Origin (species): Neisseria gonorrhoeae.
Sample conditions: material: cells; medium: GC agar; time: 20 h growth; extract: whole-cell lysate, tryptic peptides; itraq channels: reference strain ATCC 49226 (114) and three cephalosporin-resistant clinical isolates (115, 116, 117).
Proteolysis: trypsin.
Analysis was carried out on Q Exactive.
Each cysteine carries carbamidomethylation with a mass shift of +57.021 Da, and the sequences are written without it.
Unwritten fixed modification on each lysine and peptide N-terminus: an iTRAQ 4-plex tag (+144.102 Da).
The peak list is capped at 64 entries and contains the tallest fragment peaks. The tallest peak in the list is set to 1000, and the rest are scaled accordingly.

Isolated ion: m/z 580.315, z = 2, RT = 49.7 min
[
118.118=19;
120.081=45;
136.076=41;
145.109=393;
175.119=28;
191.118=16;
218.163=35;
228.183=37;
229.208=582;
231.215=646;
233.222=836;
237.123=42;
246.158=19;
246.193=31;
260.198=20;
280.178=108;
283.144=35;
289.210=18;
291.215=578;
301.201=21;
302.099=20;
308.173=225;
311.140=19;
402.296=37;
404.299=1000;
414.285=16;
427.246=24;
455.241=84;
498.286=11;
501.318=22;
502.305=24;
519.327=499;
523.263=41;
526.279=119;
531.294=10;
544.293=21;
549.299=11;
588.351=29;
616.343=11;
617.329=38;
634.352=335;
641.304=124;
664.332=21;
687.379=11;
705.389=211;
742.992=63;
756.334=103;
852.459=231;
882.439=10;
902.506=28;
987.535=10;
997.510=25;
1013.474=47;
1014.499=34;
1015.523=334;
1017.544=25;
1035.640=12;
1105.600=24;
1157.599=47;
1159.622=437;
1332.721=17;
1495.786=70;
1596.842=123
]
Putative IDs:
  YFAN[Deamidated]DLK, probability 0.99
PTMs: deamidation on N4
Molecular formula: C49[13C]6H82N10[15N]2O15
Intensity explained: 58%
Backbone bonds with an ion: 6 of 6
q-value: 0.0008
Precursor neutral mass: 1158.615 Da
Order taken from the database: none
Marked peaks: 404.299 = y2, 291.215 = y1, 519.327 = y3, 1159.622 = prec, 145.109 = intact tag, 634.352 = y4, 852.459 = y6, 308.173 = b1, 705.389 = y5, 641.304 = b4, 526.279 = b3, 280.178 = a1, 756.334 = b5, 455.241 = b2, 120.081 = immonium F, 136.076 = immonium Y, 617.329 = y4-NH3, 502.305 = y3-NH3, 427.246 = a2, 501.318 = y3-H2O, 302.099 = internal-AN[Deamidated]D, 616.343 = y4-H2O, 498.286 = a3, 687.379 = y5-H2O